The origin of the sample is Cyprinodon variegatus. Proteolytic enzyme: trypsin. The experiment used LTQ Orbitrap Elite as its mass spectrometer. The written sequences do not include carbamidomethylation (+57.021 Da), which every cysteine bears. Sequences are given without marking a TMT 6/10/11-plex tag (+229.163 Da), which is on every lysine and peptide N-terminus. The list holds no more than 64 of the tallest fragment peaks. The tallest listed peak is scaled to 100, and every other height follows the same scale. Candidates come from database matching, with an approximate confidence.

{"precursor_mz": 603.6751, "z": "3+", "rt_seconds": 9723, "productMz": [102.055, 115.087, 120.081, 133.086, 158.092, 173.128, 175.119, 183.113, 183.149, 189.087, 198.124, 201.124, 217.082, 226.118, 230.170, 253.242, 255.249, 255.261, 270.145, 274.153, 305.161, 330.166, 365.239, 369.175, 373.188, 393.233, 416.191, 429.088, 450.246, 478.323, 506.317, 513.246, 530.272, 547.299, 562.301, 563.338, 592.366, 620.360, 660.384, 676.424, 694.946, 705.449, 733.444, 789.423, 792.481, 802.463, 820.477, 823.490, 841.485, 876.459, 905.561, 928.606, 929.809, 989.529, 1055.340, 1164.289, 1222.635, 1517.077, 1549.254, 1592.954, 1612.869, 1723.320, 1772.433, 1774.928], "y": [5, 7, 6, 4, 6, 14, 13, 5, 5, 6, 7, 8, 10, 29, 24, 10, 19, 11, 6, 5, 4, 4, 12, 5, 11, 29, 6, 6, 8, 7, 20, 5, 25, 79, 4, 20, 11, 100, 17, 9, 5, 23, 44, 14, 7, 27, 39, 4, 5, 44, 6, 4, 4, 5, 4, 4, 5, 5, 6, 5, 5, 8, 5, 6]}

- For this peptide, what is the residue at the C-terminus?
  R = arginine.

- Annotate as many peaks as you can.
  - 175.119: y1 +R
- 450.246: y3 +QF
- 547.299: y4 +P
- 274.153: y4²⁺
- 660.384: y5 +I
- 789.423: y6 +E
- 876.459: y7 +S
- 393.233: b1 +Y
- 506.317: b2 +I
- 563.338: b3 +G
- 620.360: b4 +G
- 733.444: b5 +L
- 820.477: b6 +S
- 158.092: y1-NH3
- 305.161: y2-NH3
- 530.272: y4-NH3
- 802.463: b6-H2O
- 365.239: a1
- 478.323: a2
- 592.366: a4
- 705.449: a5
- 792.481: a6
- 173.128: internal LS-CO
- 183.113: internal LS-H2O
- 189.087: internal SE-CO
- 198.124: internal PQ-CO
- 201.124: internal LS
- 217.082: internal SE
- 226.118: internal PQ
- 330.166: internal LSE
- 373.188: internal PQF
- 102.055: Imm-E
- 120.081: Imm-F
- 230.170: cleaved tag

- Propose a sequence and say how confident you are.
  YIGGLSLSEIPQFR, 0.99